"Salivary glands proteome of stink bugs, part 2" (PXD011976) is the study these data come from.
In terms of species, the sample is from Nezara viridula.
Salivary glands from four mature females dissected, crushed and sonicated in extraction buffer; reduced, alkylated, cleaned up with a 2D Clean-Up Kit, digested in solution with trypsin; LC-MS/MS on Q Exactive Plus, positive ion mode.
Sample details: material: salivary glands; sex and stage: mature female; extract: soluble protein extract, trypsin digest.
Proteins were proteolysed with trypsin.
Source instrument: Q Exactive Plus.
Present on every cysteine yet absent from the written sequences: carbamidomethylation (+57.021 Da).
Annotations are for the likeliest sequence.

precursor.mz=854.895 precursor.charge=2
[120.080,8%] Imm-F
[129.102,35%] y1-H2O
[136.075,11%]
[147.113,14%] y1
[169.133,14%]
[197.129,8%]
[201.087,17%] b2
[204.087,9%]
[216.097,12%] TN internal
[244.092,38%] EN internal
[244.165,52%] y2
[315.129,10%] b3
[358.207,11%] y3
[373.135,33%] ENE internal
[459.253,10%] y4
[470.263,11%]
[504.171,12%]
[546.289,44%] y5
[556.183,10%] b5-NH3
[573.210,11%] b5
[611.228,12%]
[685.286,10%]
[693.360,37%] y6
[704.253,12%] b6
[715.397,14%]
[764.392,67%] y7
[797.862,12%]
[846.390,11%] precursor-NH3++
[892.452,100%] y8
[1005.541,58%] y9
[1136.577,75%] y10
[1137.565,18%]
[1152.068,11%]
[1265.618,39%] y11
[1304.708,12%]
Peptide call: AENEEMIQAFSTNPK, 0.99
Monoisotopic mass: 1707.7774 Da; Backbone bonds with an ion: 13 of 14; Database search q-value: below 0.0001; Precursor neutral mass: 1707.775 Da; Order not fixed by the main ion series: A1-E2